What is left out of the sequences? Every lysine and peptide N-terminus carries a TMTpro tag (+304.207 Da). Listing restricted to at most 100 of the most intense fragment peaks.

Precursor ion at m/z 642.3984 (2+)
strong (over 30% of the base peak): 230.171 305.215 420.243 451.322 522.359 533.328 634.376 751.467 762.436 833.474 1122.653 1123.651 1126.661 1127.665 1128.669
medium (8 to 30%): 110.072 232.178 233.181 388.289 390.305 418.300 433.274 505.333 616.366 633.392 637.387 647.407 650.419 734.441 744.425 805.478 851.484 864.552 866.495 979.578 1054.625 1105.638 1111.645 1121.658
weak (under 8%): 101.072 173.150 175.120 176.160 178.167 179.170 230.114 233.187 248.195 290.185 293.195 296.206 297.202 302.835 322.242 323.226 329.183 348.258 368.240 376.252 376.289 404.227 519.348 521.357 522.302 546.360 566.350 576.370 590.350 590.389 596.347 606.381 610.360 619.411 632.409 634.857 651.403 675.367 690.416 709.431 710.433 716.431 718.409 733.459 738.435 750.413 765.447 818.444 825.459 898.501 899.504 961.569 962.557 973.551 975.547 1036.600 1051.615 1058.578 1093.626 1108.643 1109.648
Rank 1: LTGAADK
Estimated probability: 0.98
Modified residues: only the fixed ones
Chemical formula: C44[13C]14H100N10[15N]4O17
Monoisotopic mass: 1282.7742 Da
Mass error: +6.3 ppm
Explained intensity: 20%
Bonds covered: 6 of 6
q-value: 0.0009
Protein: Gamma-butyrobetaine dioxygenase (Bbox1, Q924Y0)
Protein positions: 152-158
Observed mass: 1282.782 Da
Fragment ions:
451.322 → y1
833.474 → b6
305.215 → intact tag
418.300 → b1
633.392 → precursor-H2O++
637.387 → y3
866.495 → y6
805.478 → a6
390.305 → a1
647.407 → b4
576.370 → b3
519.348 → b2
619.411 → a4
765.447 → y5
690.416 → y4-H2O
566.350 → y2

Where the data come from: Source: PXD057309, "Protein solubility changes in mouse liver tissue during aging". Species of origin: Mus musculus. Conditions of this sample: run type: fraction series; material: liver; fraction: 40. The protein sample was treated with trypsin for digestion. The instrument in this experiment was Orbitrap Exploris 480; ions were fragmented by HCD.